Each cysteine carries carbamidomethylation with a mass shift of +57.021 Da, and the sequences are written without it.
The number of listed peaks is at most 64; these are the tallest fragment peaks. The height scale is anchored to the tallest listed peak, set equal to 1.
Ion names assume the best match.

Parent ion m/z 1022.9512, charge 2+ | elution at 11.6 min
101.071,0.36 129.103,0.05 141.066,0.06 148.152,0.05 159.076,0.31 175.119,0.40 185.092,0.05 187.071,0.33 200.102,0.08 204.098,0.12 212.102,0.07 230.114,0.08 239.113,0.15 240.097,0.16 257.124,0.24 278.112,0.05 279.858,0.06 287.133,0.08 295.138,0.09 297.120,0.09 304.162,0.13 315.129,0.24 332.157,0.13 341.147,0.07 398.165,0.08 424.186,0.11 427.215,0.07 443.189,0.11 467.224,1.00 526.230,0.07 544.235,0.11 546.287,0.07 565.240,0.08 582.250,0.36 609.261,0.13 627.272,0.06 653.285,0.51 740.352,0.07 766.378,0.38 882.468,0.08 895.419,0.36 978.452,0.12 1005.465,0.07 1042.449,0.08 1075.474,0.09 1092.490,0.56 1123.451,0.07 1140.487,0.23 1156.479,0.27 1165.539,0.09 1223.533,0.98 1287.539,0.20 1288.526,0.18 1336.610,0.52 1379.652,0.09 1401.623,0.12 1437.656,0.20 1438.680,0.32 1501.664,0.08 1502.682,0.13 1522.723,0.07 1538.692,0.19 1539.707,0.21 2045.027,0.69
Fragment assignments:
- 467.22: y3
- 1223.53: y10-CH4SO
- 1092.49: y9-CH4SO
- 1336.61: y11-CH4SO
- 653.29: y5
- 175.12: y1
- 766.38: y6
- 582.25: y4
- 895.42: y7
- 101.07: immonium Q
- 187.07: b2
- 159.08: a2
- 1156.48: y9
- 315.13: b3
- 257.12: QQ internal
- 1287.54: y10
- 304.16: y2
- 978.45: y8-CH4SO
- 544.24: b5
- 443.19: b4
- 297.12: b3-H2O
- 287.13: a3
- 1042.45: y8
- 200.10: AQ internal
- 230.11: QT internal
- 1501.66: y12
- 212.10: QT-H2O internal
- 526.23: b5-H2O
- 740.35: b7-H2O
- 627.27: b6-H2O
Peptide call: DAQQTTLMNM(+15.99)EIADYER
How sure: 75%
Other candidates: DAQQTTLM(+15.99)NMEIADYER - 25%
Localization is not certain.
Neutral mass: 2043.888 Da

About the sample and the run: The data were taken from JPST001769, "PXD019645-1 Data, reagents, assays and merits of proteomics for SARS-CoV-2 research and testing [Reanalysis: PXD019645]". Proteins were subjected to digestion with trypsin. Source instrument: Orbitrap Fusion Lumos.